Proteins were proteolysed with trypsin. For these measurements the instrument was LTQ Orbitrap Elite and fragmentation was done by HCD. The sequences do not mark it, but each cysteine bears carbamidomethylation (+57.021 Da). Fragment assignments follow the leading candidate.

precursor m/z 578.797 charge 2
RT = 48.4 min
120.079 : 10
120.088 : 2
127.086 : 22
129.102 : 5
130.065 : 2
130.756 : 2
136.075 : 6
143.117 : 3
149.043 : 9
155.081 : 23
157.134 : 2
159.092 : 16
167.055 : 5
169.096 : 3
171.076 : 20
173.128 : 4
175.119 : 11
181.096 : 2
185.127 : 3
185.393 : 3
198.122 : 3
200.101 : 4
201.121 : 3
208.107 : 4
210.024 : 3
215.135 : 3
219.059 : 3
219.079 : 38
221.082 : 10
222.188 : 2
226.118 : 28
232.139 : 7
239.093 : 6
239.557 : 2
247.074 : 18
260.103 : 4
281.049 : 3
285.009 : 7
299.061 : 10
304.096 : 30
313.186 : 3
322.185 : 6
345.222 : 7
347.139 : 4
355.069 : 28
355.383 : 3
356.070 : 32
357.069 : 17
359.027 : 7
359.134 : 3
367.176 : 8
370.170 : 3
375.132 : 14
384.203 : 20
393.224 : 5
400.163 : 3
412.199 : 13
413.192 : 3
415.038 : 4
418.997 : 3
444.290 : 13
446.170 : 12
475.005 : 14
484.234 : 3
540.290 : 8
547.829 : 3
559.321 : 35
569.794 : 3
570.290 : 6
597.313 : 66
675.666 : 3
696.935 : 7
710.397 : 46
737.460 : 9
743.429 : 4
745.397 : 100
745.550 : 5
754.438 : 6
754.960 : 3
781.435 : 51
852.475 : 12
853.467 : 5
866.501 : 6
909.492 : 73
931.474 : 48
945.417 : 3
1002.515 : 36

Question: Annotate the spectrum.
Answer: y1 at 175.119 | y2 at 232.139 | y3 at 345.222 | y4 at 444.290 | y5 at 559.321 | y6 at 745.397 | y7 at 931.474 | y8 at 1002.515 | b2 at 155.081 | b3 at 226.118 | b4 at 412.199 | b3-H2O at 208.107 | a2 at 127.086 | a3 at 198.122 | a4 at 384.203 | parent-H2O²⁺ at 569.794 | parent-NH3²⁺ at 570.290 | Imm-W at 159.092

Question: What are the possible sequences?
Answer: GPAWWDVIGR 0.99